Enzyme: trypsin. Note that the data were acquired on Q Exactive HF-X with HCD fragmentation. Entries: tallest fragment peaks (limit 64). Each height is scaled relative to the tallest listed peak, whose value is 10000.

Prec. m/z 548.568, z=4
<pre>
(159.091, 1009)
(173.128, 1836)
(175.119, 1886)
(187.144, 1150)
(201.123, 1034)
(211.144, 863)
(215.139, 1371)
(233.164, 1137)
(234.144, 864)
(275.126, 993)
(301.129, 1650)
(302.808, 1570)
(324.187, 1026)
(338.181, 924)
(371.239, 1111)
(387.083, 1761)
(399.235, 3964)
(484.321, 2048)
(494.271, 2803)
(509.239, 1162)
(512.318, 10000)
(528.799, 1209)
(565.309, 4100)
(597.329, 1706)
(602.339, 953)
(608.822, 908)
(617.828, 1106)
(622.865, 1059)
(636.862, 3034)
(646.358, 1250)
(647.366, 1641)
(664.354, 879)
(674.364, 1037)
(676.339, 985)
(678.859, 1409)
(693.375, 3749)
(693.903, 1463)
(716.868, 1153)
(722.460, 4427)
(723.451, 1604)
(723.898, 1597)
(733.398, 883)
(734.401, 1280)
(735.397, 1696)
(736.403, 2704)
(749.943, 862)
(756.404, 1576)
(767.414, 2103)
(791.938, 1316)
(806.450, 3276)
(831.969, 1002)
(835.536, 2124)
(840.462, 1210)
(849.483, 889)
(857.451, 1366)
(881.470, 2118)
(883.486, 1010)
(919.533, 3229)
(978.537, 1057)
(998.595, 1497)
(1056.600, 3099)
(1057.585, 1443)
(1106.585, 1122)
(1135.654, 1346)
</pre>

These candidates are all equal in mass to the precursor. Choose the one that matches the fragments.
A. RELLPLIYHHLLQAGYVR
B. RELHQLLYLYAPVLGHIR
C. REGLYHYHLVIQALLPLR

Result: A, RELLPLIYHHLLQAGYVR.

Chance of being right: 0.99
Annotation: y1 175.119, y4 494.271, y5 565.309, y6 693.375, y7 806.450, y8 919.533, y9 1056.600, y9++ 528.799, y10++ 597.329, y11++ 678.859, y12++ 735.397, y13++ 791.938, y14++ 840.462, b3 399.235, b4 512.318, b6 722.460, b7 835.536, b8 998.595, b9 1135.654, b10++ 636.862, b12++ 749.943, b14++ 849.483, y6-NH3 676.339, y14-NH3++ 831.969, a3 371.239, a4 484.321, LP internal 211.144, HH internal 275.126, YH internal 301.129